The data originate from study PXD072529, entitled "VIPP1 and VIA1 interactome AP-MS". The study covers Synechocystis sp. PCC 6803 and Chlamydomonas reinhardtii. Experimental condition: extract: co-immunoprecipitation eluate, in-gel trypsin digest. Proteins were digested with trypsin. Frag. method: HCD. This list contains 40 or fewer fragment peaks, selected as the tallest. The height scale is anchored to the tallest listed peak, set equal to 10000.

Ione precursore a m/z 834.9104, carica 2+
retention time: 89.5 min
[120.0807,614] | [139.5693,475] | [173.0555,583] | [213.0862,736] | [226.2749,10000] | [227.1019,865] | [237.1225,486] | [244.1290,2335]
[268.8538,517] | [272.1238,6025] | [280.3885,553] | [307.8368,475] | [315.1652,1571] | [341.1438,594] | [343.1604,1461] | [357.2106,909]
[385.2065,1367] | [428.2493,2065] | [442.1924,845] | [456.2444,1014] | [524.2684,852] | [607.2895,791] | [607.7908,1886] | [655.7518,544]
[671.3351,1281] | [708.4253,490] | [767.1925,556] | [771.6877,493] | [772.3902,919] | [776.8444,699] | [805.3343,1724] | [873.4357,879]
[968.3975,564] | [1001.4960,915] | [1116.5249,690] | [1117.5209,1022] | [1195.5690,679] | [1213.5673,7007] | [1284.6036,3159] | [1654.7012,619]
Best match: N[Deamidated]GVIAPDQTTFDYVK [98%]
Theoretical neutral mass: 1667.8043 Da
Explained intensity: 58%
Bond coverage: 10 of 14
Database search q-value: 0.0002
From protein: Aconitase/3-isopropylmalate dehydratase large subunit alpha/beta/alpha domain-containing protein (CHLRE_01g004500v5, A8JG03)
Labelled peaks:
* 120.0807 = Imm-F
* 173.0555 = b2+
* 213.0862 = int. PD
* 244.1290 = a3+
* 272.1238 = b3+
* 341.1438 = int. PDQ
* 357.2106 = a4+
* 385.2065 = b4+
* 428.2493 = a5+
* 442.1924 = int. PDQT
* 456.2444 = b5+
* 524.2684 = y4+
* 607.2895 = y10++
* 671.3351 = y5+
* 772.3902 = y6+
* 873.4357 = y7+
* 1001.4960 = y8+
* 1116.5249 = y9+
* 1195.5690 = y10-H2O+
* 1213.5673 = y10+
* 1284.6036 = y11+